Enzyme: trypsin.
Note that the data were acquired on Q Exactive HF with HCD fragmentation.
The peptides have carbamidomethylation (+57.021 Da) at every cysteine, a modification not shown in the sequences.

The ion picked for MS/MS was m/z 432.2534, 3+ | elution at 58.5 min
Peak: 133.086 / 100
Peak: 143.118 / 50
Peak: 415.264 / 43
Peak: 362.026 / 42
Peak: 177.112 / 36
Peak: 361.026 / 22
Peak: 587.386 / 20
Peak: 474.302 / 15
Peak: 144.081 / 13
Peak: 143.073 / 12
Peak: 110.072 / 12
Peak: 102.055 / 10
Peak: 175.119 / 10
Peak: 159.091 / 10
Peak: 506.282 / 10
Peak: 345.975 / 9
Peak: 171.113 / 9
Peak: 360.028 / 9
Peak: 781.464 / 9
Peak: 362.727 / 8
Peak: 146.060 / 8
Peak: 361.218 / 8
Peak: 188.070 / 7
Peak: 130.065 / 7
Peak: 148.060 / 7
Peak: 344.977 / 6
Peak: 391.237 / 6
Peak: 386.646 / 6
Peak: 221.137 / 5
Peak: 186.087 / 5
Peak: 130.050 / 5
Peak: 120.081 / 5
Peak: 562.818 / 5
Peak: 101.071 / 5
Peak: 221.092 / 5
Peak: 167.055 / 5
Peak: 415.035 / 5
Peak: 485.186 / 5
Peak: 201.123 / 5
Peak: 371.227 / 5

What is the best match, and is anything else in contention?
GILTEGHLISVR
Assignment confidence: high

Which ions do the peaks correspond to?
| m/z | ion |
|---|---|
| 102.055 | imm. E |
| 110.072 | imm. H |
| 143.118 | a2 |
| 171.113 | b2 |
| 175.119 | y1 |
| 361.218 | y3 |
| 362.727 | y6^2 |
| 391.237 | y7^2 |
| 474.302 | y4 |
| 506.282 | y9^2 |
| 562.818 | y10^2 |
| 587.386 | y5 |
| 781.464 | y7 |

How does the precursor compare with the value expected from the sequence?
Compared with the calculated m/z (432.2541), the error amounts to -1.6 ppm.

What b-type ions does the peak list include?
b2.

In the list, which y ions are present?
y1, y3, y4, y5, y6, y7, y9 and y10.

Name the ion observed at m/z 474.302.
Identity of m/z 474.302: y4 - the last 4 residues (ISVR), charge 1+.